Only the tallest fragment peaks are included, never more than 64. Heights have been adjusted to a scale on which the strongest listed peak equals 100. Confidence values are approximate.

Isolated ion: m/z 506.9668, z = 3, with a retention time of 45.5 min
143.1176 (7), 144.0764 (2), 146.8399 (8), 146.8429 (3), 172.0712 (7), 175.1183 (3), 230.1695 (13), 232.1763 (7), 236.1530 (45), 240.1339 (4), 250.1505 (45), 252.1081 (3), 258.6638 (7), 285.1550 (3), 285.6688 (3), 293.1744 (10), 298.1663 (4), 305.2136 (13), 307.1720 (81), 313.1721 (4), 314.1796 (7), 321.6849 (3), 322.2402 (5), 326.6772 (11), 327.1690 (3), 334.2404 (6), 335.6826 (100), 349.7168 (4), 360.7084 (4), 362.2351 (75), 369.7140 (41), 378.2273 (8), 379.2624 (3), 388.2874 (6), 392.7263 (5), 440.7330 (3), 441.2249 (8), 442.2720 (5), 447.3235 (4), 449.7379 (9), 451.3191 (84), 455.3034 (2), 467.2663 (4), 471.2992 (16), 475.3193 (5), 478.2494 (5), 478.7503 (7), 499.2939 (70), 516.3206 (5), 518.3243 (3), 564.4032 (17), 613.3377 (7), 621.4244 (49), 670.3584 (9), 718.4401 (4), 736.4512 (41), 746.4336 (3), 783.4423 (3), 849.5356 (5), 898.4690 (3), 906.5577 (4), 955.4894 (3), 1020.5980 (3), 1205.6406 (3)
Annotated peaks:
335.6826: b4^2+
451.3191: y1
307.1720: b3^2+
362.2351: b1
499.2939: b2
621.4244: y3
250.1505: b2^2+
736.4512: y4
564.4032: y2
471.2992: a2
305.2136: tag ion
326.6772: b4-H2O^2+
449.7379: b6^2+
670.3584: b4
441.2249: b6-NH3^2+
172.0712: int(NG)
613.3377: b3
334.2404: a1
478.2494: b7^2+
849.5356: y5
906.5577: y6
298.1663: b3-H2O^2+
718.4401: y4-H2O
783.4423: b5
898.4690: b6
285.1550: int(NGL)
327.1690: b4-NH3^2+
440.7330: b6-H2O^2+
1020.5980: y7
252.1081: int(HN)
955.4894: b7
144.0764: int(NG-CO)
First choice: [+304.2071]-GHNGLDGLK[+304.2071] (99%)
Chemical formula: C54[13C]14H113N15[15N]4O19; Calculated mass: 1517.8811 Da; Precursor mass error: -1.7 ppm; Bonds covered: 8 of 8; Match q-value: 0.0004; Organism: Homo sapiens; Residues the ladder does not order: none

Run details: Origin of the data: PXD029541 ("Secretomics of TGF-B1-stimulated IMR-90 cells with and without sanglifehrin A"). Derived from Homo sapiens. Experimental condition: strain: IMR-90; material: lung fibroblast culture supernatant (secretome); method: TMT multiplexed, Orbitrap Fusion Lumos; extract: tryptic peptides. The enzyme used for digestion was trypsin.